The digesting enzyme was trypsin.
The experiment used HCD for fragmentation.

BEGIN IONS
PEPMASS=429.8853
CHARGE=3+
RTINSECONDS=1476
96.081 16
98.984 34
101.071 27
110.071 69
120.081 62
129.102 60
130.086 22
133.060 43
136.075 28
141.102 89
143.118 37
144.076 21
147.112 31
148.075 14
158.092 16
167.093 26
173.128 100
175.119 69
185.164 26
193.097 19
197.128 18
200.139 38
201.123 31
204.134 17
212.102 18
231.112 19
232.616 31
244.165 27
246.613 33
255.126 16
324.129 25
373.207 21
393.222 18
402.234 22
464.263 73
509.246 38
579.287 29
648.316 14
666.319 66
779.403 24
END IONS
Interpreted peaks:
  175.119 y1
  393.222 y3
  464.263 y4
  579.287 y5
  666.319 y6
  779.403 y7
  509.246 b4
  255.126 b4(2+)
  158.092 y1-17
  246.613 b4-17(2+)
  110.071 imm H
  120.081 imm F
Best candidate: KGEH[Carbamidomethyl]LSDAFAR
Estimated probability: 0.55
Close rivals: KGE[Carbamidomethyl]HLSDAFAR [0.05]; [Carbamidomethyl]-KGEHLSDAFAR [0.05]; something else [0.35]
The peaks do not settle the modification site.
Observed mass: 1286.634 Da